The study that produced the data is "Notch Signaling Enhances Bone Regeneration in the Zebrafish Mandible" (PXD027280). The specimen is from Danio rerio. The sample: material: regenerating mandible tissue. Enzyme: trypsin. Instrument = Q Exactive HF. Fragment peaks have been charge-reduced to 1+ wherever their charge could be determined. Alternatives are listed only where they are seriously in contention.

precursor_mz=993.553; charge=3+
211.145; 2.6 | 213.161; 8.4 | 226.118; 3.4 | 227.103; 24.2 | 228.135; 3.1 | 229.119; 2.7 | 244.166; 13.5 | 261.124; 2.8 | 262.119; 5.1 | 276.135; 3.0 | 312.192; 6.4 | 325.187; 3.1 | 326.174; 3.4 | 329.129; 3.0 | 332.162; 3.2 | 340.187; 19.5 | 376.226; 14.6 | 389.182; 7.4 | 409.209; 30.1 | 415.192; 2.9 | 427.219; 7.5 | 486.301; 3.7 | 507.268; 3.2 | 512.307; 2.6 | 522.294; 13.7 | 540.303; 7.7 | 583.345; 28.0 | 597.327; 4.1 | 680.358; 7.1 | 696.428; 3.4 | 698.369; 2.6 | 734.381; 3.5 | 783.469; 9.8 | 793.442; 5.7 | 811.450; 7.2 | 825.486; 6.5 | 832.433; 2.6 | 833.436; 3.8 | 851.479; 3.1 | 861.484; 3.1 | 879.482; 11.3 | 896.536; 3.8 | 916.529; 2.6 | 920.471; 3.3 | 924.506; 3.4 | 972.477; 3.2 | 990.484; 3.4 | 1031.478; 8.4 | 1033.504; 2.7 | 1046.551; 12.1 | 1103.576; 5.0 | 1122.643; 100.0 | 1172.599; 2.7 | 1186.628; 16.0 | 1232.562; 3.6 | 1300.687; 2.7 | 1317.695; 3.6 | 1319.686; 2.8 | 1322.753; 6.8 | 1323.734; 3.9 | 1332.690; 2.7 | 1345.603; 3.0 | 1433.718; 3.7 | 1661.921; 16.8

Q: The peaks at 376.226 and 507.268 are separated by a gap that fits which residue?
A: The separation is 131.042, consistent with methionine (M) at residue mass 131.040.

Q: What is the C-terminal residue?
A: Lysine (K)

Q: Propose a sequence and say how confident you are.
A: IVYMPDISAITLPEISLPEISLPEIPK
ID confidence: confident

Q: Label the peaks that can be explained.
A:
m/z 211.145: internal-LP
m/z 213.161: b2
m/z 227.103: internal-PE
m/z 229.119: internal-DI
m/z 244.166: y2
m/z 312.192: internal-TLP
m/z 326.174: internal-PDI
m/z 340.187: internal-LPE
m/z 376.226: b3
m/z 427.219: internal-PEIS
m/z 486.301: y4
m/z 507.268: b4
m/z 540.303: internal-PEISL
m/z 583.345: y5
m/z 597.327: internal-PDISAI
m/z 696.428: y6
m/z 783.469: y7
m/z 832.433: b7
m/z 896.536: y8
m/z 972.477: b9-H2O
m/z 990.484: b9
m/z 1103.576: b10
m/z 1122.643: y10
m/z 1186.628: b11-H2O
m/z 1317.695: b12
m/z 1322.753: y12
m/z 1661.921: y15